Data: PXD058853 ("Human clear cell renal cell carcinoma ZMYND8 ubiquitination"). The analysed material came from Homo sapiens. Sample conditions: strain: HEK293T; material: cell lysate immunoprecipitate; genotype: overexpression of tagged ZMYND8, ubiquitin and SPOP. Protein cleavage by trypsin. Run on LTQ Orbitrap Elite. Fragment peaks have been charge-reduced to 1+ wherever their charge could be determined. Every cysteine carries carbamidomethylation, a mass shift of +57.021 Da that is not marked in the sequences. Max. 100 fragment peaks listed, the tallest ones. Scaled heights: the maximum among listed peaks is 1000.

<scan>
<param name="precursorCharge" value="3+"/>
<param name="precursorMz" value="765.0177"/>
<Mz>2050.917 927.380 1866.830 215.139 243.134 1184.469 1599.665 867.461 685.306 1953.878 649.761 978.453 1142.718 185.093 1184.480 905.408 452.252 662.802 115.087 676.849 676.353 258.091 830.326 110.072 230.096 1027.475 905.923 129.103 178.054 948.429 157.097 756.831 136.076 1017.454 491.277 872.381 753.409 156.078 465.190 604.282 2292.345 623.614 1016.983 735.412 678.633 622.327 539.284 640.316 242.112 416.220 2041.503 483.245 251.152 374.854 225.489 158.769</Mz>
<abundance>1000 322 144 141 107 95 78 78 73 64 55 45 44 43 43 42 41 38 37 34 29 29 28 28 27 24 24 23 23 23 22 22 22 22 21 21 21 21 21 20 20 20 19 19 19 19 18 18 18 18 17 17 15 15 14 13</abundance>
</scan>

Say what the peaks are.
156.08 -> y1+ | 830.33 -> y6+ | 927.38 -> y7+ | 1184.47 -> y9+ | 649.76 -> y10++ | 756.83 -> y12++ | 1599.67 -> y13+ | 905.41 -> y15++ | 1866.83 -> y16+ | 1953.88 -> y17+ | 2050.92 -> y18+ | 243.13 -> b2+ | 1017.45 -> y18-NH3++ | 215.14 -> a2+ | 157.10 -> int. PS-CO | 185.09 -> int. PS | 230.10 -> int. PC-CO | 242.11 -> int. PSG | 258.09 -> int. PC | 452.25 -> int. PSGPI | 539.28 -> int. PSGPIS | 110.07 -> Imm-H

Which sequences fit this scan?
#1 LEPSGPISTINPCPPCKECH, probability 0.99